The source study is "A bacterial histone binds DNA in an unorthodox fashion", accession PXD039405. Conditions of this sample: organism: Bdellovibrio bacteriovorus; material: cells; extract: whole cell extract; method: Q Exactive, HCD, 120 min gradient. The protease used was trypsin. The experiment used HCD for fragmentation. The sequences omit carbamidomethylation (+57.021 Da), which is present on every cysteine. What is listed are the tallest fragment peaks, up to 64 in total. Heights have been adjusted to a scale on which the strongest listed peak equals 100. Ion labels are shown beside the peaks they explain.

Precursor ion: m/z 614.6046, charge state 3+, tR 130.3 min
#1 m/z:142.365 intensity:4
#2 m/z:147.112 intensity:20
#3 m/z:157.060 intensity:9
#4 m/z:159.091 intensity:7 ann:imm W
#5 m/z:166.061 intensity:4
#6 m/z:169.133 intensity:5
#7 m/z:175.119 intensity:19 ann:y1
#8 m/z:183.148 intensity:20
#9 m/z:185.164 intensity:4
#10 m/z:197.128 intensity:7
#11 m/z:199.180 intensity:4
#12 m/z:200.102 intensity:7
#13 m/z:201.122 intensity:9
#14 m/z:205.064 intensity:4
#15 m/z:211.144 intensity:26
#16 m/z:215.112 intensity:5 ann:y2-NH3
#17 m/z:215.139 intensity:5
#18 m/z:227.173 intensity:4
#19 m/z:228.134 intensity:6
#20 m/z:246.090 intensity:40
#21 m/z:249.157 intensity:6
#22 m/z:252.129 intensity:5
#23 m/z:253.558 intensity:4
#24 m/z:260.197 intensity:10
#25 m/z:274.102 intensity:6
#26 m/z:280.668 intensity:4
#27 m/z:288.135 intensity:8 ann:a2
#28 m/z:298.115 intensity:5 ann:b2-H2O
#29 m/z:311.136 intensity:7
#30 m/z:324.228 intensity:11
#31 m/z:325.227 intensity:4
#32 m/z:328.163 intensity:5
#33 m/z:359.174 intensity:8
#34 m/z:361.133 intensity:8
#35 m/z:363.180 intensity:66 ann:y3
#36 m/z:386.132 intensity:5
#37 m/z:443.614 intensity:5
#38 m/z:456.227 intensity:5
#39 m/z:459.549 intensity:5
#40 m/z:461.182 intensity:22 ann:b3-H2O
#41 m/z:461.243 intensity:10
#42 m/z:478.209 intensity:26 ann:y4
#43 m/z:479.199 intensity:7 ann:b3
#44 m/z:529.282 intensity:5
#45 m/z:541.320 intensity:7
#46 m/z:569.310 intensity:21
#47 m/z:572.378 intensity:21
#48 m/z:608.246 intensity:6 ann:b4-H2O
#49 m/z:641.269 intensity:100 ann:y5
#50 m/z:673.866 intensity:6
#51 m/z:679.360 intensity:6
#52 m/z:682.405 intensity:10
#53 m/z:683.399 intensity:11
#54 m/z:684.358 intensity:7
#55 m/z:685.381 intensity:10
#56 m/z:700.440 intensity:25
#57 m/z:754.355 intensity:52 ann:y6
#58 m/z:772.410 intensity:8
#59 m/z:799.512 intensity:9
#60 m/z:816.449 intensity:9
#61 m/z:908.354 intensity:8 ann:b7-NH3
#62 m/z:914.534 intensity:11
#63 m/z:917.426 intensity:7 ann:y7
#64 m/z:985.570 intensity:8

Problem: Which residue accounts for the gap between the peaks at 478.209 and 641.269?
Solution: The distance between the peaks is 163.060, which fits the residue mass of tyrosine (Y), 163.063.

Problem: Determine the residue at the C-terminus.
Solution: It is arginine (R).

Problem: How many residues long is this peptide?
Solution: It has 14 residues.

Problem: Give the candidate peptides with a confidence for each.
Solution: EWYFANNYIYDMGR
Estimated probability: 0.99

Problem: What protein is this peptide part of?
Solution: Nucleoside-specific channel-forming protein Tsx (tsx, P0A928, Escherichia coli), residues 123 to 136.

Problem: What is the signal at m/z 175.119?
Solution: The peak at m/z 175.119 is the ion y1, which here means the last residue (R), charge 1+.